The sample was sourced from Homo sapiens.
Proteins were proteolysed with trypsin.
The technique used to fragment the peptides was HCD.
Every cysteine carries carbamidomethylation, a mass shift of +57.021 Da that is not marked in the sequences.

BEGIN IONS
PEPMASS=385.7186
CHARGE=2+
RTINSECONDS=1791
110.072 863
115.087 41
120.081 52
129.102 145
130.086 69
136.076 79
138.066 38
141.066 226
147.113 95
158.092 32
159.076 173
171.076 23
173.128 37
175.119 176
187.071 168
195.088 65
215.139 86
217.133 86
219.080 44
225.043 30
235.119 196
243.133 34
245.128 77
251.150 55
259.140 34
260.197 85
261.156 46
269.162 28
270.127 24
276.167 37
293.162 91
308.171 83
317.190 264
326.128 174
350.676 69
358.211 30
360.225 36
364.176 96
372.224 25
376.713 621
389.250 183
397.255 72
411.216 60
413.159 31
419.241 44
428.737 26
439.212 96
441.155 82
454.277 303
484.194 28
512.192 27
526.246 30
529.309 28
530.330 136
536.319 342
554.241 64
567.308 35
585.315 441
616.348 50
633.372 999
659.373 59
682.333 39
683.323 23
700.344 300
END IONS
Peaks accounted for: 175.119 (y1 +R), 276.167 (y2 +T), 389.250 (y3 +L), 536.319 (y4 +F), 633.372 (y5 +P), 317.190 (y5++), 235.119 (b2 +HP), 158.092 (y1-NH3), 259.140 (y2-NH3), 372.224 (y3-NH3), 616.348 (y5-NH3), 364.176 (b3-H2O), 376.713 (precursor-H2O++), 215.139 (LT internal), 217.133 (PF-CO internal), 245.128 (PF internal), 358.211 (PFL internal), 110.072 (Imm-H), 120.081 (Imm-F)
Putative peptide: HPFLTR (prob. 0.99)
Modified residues: none | Elemental formula: C36H55N11O8 | Calculated mass: 769.4235 Da | Bonds covered: 5 of 5 | Measured neutral mass: 769.423 Da